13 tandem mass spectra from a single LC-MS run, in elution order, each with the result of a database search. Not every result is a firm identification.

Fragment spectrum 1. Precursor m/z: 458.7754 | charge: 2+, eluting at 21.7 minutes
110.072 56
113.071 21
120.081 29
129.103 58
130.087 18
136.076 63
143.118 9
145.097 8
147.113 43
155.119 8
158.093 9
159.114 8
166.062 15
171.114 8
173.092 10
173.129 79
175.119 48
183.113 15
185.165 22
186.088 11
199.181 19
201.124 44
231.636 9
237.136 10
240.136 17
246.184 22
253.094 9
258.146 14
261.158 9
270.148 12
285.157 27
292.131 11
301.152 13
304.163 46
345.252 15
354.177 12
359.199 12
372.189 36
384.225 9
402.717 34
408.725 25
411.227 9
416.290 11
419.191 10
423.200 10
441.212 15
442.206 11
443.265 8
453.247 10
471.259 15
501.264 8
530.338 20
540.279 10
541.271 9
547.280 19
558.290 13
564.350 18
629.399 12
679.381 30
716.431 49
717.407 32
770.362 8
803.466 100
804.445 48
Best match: ISSVNAVVK [99%]
Calculated monoisotopic mass: 915.5389 Da
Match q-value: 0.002
Order not shown by the fragments: none
Fragment ions:
| m/z | ion |
|---|---|
| 147.113 | y1 +K |
| 246.184 | y2 +V |
| 345.252 | y3 +V |
| 416.290 | y4 +A |
| 530.338 | y5 +N |
| 629.399 | y6 +V |
| 716.431 | y7 +S |
| 803.466 | y8 +S |
| 201.124 | b2 +IS |
| 501.264 | b5 +SVN |
| 129.103 | y1-H2O |
| 130.087 | y1-NH3 |
| 183.113 | b2-H2O |
| 270.148 | b3-H2O |
| 173.129 | a2 |
| 285.157 | VNA internal |
| 301.152 | SVN internal |
| 372.189 | SVNA internal |
| 384.225 | VNAV internal |

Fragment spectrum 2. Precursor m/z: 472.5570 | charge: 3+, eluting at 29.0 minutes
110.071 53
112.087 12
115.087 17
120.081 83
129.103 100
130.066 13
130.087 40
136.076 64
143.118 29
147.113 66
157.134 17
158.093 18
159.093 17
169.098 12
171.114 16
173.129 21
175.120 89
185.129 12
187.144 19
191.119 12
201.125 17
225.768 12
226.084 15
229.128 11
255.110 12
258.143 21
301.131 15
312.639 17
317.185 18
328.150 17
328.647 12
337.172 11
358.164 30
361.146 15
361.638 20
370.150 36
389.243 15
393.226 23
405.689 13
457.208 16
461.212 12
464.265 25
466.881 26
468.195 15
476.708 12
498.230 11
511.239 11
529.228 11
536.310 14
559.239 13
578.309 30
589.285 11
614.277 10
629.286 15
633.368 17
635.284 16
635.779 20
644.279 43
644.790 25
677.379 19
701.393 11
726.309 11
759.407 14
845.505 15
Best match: KGISAEDVNAAFR with a calcium ion in place of two protons (+37.947 Da); the site is not settled [45%] or KGLSAEDVNAAFR with a calcium ion in place of two protons (+37.947 Da) (unlocalised) [45%]
Fragment ions for the first candidate:
| m/z | ion |
|---|---|
| 175.120 | y1 +R |
| 393.226 | y3 +AF |
| 464.265 | y4 +A |
| 578.309 | y5 +N |
| 677.379 | y6 +V |
| 559.239 | y10(2+) |
| 644.279 | y12(2+) +GI |
| 370.150 | b7(2+) |
| 476.708 | b9(2+) +VN |
| 158.093 | y1-NH3 |
| 635.284 | y12-H2O(2+) |
| 635.779 | y12-NH3(2+) |
| 169.098 | b2-NH3 |
| 361.146 | b7-H2O(2+) |
| 361.638 | b7-NH3(2+) |
| 468.195 | b9-NH3(2+) |
| 466.881 | precursor-NH3(3+) |
| 112.087 | imm R-NH3 |
| 120.081 | imm F |

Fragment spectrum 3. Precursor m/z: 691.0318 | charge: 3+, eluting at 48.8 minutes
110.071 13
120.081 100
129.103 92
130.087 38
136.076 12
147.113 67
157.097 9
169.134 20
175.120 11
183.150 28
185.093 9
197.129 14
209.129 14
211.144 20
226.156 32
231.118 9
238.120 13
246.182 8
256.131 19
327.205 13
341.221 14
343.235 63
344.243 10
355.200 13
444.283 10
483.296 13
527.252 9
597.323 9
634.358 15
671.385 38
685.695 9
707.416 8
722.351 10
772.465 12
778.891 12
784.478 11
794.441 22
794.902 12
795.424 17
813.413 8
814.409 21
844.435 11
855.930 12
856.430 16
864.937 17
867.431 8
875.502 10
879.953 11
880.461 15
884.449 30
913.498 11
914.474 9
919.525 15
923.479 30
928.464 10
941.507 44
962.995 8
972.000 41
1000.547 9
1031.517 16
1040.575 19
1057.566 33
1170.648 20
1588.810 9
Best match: none found

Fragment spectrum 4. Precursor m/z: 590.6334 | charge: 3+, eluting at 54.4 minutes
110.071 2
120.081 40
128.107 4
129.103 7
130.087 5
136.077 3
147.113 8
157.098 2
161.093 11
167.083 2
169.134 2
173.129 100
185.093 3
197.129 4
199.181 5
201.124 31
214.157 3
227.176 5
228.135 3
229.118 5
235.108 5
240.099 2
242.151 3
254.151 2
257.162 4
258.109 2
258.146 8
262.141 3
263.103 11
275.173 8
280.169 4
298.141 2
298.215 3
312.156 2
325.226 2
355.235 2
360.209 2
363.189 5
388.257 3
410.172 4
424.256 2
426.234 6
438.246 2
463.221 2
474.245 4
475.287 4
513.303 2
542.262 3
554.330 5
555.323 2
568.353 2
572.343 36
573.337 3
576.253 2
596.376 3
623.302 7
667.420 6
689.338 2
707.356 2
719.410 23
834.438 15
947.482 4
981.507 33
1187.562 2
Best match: VEQLLNLDVTPYTDK with a sodium ion in place of a proton (+21.982 Da); the site is not settled [75%] or anything else [25%]
Fragment ions:
| m/z | ion |
|---|---|
| 147.113 | y1 +K |
| 262.141 | y2 +D |
| 363.189 | y3 +T |
| 623.302 | y5 +PY |
| 312.156 | y5(2+) |
| 1187.562 | y10 |
| 707.356 | y12(2+) +LL |
| 229.118 | b2 +VE |
| 947.482 | b8 |
| 129.103 | y1-H2O |
| 130.087 | y1-NH3 |
| 201.124 | a2 |
| 136.077 | imm Y |

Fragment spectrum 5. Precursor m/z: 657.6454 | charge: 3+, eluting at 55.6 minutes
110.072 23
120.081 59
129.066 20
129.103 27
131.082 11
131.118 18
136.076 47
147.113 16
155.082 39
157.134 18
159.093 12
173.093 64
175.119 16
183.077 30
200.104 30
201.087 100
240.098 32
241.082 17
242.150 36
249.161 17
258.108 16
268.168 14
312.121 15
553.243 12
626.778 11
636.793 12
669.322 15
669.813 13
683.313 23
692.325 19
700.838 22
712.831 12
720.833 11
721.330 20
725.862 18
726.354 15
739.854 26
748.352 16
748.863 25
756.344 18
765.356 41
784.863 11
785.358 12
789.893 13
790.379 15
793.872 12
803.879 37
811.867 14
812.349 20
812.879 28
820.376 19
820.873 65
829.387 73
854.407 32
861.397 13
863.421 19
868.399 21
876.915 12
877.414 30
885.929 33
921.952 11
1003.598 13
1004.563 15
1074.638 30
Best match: EAIQEQMDRFILQEQA with a sodium ion in place of a proton (+21.982 Da); the site is not settled [90%]
Fragment ions:
| m/z | ion |
|---|---|
| 1004.563 | y8 |
| 700.838 | y11(2+) +QMD[Cation:Na] |
| 765.356 | y12(2+) +E |
| 829.387 | y13(2+) +Q |
| 885.929 | y14(2+) +I |
| 201.087 | b2 +EA |
| 692.325 | b11(2+) |
| 748.863 | b12(2+) +L |
| 877.414 | b14(2+) +QE |
| 200.104 | y2-H2O |
| 756.344 | y12-H2O(2+) |
| 820.376 | y13-H2O(2+) |
| 820.873 | y13-NH3(2+) |
| 876.915 | y14-H2O(2+) |
| 183.077 | b2-H2O |
| 553.243 | b9-H2O(2+) |
| 626.778 | b10-H2O(2+) |
| 683.313 | b11-H2O(2+) |
| 739.854 | b12-H2O(2+) |
| 803.879 | b13-H2O(2+) |
| 868.399 | b14-H2O(2+) |
| 173.093 | a2 |
| 240.098 | QE-H2O internal |
| 242.150 | IQ internal |
| 258.108 | QE internal |
| 120.081 | imm F |

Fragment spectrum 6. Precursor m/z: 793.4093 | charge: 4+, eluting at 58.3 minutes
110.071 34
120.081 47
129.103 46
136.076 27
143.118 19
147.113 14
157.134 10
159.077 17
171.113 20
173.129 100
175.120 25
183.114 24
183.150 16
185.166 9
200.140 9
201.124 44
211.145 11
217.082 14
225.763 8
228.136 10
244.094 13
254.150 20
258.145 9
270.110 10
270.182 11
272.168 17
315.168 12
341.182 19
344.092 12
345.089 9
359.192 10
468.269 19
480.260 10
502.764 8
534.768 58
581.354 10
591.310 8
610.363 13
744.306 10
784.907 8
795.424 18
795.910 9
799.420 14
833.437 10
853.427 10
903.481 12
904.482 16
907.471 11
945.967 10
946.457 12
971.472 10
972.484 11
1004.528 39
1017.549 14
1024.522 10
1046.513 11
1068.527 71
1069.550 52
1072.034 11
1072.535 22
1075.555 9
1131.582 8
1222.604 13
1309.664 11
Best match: not identified

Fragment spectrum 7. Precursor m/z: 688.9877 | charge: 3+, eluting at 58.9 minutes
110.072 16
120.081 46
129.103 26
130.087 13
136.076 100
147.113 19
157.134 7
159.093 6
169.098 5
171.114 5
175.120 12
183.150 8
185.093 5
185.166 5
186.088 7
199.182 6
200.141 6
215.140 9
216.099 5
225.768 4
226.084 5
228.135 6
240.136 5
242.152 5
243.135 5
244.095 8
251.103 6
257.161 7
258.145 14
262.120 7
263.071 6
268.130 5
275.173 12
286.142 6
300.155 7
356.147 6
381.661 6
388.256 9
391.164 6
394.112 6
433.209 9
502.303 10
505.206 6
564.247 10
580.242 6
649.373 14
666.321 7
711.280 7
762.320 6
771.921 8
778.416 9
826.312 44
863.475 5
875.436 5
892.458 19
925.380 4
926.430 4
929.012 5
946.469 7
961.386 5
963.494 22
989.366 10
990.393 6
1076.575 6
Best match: PSTFMM[Oxidation]DYLANEFNIQK [50%] or PSTFM[Oxidation]MDYLANEFNIQK [45%]
Fragment ions for the first candidate:
| m/z | ion |
|---|---|
| 147.113 | y1 +K |
| 275.173 | y2 +Q |
| 388.256 | y3 +I |
| 502.303 | y4 +N |
| 649.373 | y5 +F |
| 778.416 | y6 +E |
| 892.458 | y7 +N |
| 963.494 | y8 +A |
| 1076.575 | y9 +L |
| 185.093 | b2 +PS |
| 286.142 | b3 +T |
| 433.209 | b4 +F |
| 564.247 | b5 +M |
| 711.280 | b6 +M[Oxidation] |
| 826.312 | b7 +D |
| 989.366 | b8 +Y |
| 129.103 | y1-H2O |
| 130.087 | y1-NH3 |
| 257.161 | y2-H2O |
| 243.135 | y4-NH3(2+) |
| 875.436 | y7-NH3 |
| 946.469 | y8-NH3 |
| 268.130 | b3-H2O |
| 762.320 | b7-CH4SO |
| 925.380 | b8-CH4SO |
| 258.145 | a3 |
| 961.386 | a8 |
| 186.088 | AN internal |
| 200.141 | NI-CO internal |
| 216.099 | NE-CO internal |
| 226.084 | NE-H2O internal |
| 228.135 | NI internal |
| 242.152 | IQ internal |
| 244.095 | NE internal |
| 262.120 | FN internal |
| 263.071 | M[Oxidation]D internal |
| 391.164 | NEF internal |
| 394.112 | MM[Oxidation]D internal |
| 505.206 | NEFN internal |
| 120.081 | imm F |
| 136.076 | imm Y |

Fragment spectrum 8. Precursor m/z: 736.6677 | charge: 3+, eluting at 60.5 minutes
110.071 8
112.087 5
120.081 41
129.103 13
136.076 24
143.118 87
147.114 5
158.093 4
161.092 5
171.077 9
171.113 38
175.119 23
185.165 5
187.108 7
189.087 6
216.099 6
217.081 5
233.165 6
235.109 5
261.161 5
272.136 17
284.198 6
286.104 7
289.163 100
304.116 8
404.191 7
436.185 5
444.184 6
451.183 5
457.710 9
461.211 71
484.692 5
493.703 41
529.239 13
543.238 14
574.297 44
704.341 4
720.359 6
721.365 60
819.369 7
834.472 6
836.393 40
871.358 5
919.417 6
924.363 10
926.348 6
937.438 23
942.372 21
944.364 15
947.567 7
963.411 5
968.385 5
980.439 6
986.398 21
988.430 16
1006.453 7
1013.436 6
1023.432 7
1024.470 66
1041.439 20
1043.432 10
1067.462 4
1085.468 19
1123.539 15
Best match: GILGYTEDDVVSTDFIGDNR plus a sodium ion in place of a proton (+21.982 Da), site not determined [45%] or GILGYTEDDVVSTDFLGDNR, carrying a sodium ion in place of a proton (+21.982 Da) at an undetermined site [45%]
Fragment ions for the first candidate:
| m/z | ion |
|---|---|
| 175.119 | y1 +R |
| 289.163 | y2 +N |
| 404.191 | y3 +D |
| 461.211 | y4 +G |
| 574.297 | y5 +I |
| 721.365 | y6 +F |
| 836.393 | y7 +D |
| 937.438 | y8 +T |
| 1024.470 | y9 +S |
| 1123.539 | y10 +V |
| 171.113 | b2 +GI |
| 284.198 | b3 +L |
| 158.093 | y1-NH3 |
| 272.136 | y2-NH3 |
| 444.184 | y4-NH3 |
| 704.341 | y6-NH3 |
| 819.369 | y7-NH3 |
| 1006.453 | y9-H2O |
| 1067.462 | b10-H2O |
| 143.118 | a2 |
| 161.092 | ST-CO internal |
| 171.077 | ST-H2O internal |
| 187.108 | VS internal |
| 189.087 | ST internal |
| 217.081 | TD internal |
| 233.165 | FI-CO internal |
| 261.161 | FI internal |
| 286.104 | STD-H2O internal |
| 304.116 | STD internal |
| 451.183 | GYTE internal |
| 112.087 | imm R-NH3 |
| 120.081 | imm F |
| 136.076 | imm Y |

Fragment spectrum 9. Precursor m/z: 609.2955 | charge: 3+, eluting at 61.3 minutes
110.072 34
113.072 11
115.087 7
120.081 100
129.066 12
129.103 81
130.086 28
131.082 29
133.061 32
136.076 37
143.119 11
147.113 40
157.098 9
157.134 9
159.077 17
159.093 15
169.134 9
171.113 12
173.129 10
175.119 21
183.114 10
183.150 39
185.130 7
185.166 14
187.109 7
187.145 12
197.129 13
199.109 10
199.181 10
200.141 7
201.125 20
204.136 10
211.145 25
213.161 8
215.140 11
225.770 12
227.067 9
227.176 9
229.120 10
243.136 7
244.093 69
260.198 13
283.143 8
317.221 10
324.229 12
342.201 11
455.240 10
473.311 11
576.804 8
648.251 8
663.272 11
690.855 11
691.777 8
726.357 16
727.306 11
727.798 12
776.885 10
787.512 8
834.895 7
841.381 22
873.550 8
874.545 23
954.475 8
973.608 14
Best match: ASDGDLDNTGIIDQILK, carrying a potassium ion in place of a proton (+37.956 Da) at an undetermined site [40%] or ASNTGDPSSVSAM[Oxidation]SSLGLK via the M+1 peak [15%] or anything else [45%]
Fragment ions for the first candidate:
| m/z | ion |
|---|---|
| 147.113 | y1 +K |
| 260.198 | y2 +L |
| 187.145 | y3(2+) +I |
| 576.804 | y10(2+) |
| 690.855 | y12(2+) +LD |
| 776.885 | y14(2+) +GD |
| 159.077 | b2 +AS |
| 129.103 | y1-H2O |
| 130.086 | y1-NH3 |
| 131.082 | a2 |

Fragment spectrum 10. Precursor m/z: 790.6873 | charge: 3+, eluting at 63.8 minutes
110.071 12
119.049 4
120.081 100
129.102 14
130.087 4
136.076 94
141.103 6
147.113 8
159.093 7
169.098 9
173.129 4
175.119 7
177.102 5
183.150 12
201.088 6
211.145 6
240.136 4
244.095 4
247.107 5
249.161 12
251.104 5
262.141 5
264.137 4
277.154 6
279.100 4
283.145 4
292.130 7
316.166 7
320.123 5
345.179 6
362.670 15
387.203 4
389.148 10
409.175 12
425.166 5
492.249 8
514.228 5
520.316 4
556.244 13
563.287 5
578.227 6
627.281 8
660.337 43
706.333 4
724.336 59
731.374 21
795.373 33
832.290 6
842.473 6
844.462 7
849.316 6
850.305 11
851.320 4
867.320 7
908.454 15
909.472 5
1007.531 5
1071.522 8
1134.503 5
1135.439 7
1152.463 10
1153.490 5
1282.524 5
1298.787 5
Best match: unknown

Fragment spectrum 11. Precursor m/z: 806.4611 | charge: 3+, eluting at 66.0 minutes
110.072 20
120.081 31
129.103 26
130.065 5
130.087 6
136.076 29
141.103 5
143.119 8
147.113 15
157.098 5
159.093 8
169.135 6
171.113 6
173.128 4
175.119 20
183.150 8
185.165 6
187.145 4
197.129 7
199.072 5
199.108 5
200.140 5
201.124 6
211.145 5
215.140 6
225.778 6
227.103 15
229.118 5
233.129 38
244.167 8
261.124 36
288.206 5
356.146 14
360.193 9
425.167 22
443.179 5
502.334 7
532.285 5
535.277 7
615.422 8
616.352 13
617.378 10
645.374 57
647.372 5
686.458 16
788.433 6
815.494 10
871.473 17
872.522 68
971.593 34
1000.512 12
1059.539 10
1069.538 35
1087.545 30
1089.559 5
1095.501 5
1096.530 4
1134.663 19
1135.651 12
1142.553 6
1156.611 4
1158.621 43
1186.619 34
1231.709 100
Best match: VREFIPEKSVPYVGEALTILR via the M+1 peak [99%]
Calculated monoisotopic mass: 2415.3526 Da
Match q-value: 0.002
Order not shown by the fragments: V1-F4, P6-E7, K8-V10, T18-I19
Fragment ions:
| m/z | ion |
|---|---|
| 175.119 | y1 +R |
| 288.206 | y2 +L |
| 502.334 | y4 +TI |
| 615.422 | y5 +L |
| 686.458 | y6 +A |
| 815.494 | y7 +E |
| 872.522 | y8 +G |
| 971.593 | y9 +V |
| 1134.663 | y10 +Y |
| 1231.709 | y11 +P |
| 616.352 | y11(2+) |
| 532.285 | b4 |
| 645.374 | b5 +I |
| 871.473 | b7 +PE |
| 617.378 | a5 |
| 129.103 | VG-CO internal |
| 157.098 | VG internal |
| 169.135 | VP-CO internal |
| 183.150 | IP-CO internal |
| 187.145 | LT-CO internal |
| 197.129 | VP internal |
| 199.108 | PE-CO internal |
| 211.145 | IP internal |
| 215.140 | LT internal |
| 227.103 | PE internal |
| 233.129 | PY-CO internal |
| 261.124 | PY internal |
| 360.193 | VPY internal |
| 120.081 | imm F |
| 136.076 | imm Y |

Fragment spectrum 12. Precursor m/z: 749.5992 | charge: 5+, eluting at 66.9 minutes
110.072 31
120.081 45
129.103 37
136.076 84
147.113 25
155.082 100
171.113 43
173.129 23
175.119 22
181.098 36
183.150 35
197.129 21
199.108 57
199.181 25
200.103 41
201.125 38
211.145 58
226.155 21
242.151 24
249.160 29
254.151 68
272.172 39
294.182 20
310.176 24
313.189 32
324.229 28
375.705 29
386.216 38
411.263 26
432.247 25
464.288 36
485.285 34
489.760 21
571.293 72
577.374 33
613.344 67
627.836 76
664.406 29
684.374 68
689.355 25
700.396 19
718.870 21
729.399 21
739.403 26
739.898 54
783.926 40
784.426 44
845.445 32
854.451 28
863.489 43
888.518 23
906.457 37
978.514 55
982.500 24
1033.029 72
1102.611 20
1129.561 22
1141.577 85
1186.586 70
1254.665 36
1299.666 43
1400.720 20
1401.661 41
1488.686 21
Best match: PGVPLISPPPHHDIYSIEDLAQLIYDLHQVNPR [99%]
Calculated monoisotopic mass: 3742.9471 Da
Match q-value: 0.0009
Order not shown by the fragments: P1-G2, P4-L5, P8-I14, Y15-S16, I17-D19, A21-Q22
Fragment ions:
| m/z | ion |
|---|---|
| 175.119 | y1 +R |
| 272.172 | y2 +P |
| 386.216 | y3 +N |
| 485.285 | y4 +V |
| 613.344 | y5 +Q |
| 375.705 | y6(2+) +H |
| 863.489 | y7 +L |
| 432.247 | y7(2+) |
| 978.514 | y8 +D |
| 489.760 | y8(2+) |
| 1141.577 | y9 +Y |
| 571.293 | y9(2+) |
| 1254.665 | y10 +I |
| 627.836 | y10(2+) |
| 684.374 | y11(2+) +L |
| 783.926 | y13(2+) +AQ |
| 155.082 | b2 +PG |
| 254.151 | b3 +V |
| 464.288 | b5 +PL |
| 577.374 | b6 +I |
| 664.406 | b7 +S |
| 729.399 | b14(2+) |
| 854.451 | b16(2+) +YS |
| 1033.029 | b19(2+) +IED |
| 739.403 | y12-H2O(2+) |
| 739.898 | y12-NH3(2+) |
| 845.445 | b16-H2O(2+) |
| 226.155 | a3 |
| 173.129 | IS-CO internal |
| 183.150 | PL-CO internal |
| 197.129 | VP internal |
| 200.103 | AQ internal |
| 201.125 | IS internal |
| 211.145 | PL internal |
| 242.151 | QL internal |
| 313.189 | LAQ internal |
| 324.229 | PLI internal |
| 411.263 | PLIS internal |
| 110.072 | imm H |
| 136.076 | imm Y |
| 784.426 | y13(2+) iso1 |

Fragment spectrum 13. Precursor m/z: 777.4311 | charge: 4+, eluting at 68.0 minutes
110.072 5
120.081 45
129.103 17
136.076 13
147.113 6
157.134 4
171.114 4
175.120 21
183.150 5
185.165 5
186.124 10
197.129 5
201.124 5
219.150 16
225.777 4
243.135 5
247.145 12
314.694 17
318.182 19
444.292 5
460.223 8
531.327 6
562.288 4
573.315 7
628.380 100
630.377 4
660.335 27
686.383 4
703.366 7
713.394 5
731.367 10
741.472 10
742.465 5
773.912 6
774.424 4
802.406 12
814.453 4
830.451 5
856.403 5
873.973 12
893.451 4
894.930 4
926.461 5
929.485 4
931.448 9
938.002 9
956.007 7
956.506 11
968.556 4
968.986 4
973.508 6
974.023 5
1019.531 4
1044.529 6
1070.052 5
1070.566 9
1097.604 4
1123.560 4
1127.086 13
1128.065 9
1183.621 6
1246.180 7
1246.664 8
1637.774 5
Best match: VFALGKPVTFTAQSIAQEVENLIPSGLVR, carrying a sodium ion in place of a proton (+21.982 Da) at an undetermined site [90%]
Fragment ions:
| m/z | ion |
|---|---|
| 175.120 | y1 +R |
| 444.292 | y4 +GLV |
| 531.327 | y5 +S |
| 628.380 | y6 +P |
| 314.694 | y6(2+) |
| 741.472 | y7 +I |
| 773.912 | y14(2+) |
| 830.451 | y15(2+) +I |
| 873.973 | y16(2+) +S |
| 938.002 | y17(2+) +Q |
| 973.508 | y18(2+) +A |
| 1246.180 | y23(2+) |
| 247.145 | b2 +VF |
| 318.182 | b3 +A |
| 956.007 | b18(2+) |
| 1070.052 | b20(2+) +VE |
| 1127.086 | b21(2+) +N |
| 1183.621 | b22(2+) +L |
| 929.485 | y17-NH3(2+) |
| 219.150 | a2 |
| 171.114 | LG internal |
| 186.124 | GK internal |
| 197.129 | PV internal |
| 201.124 | VT internal |
| 120.081 | imm F |
| 956.506 | b18(2+) iso1 |

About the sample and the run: Proteins were subjected to digestion with trypsin. The experiment used HCD for fragmentation.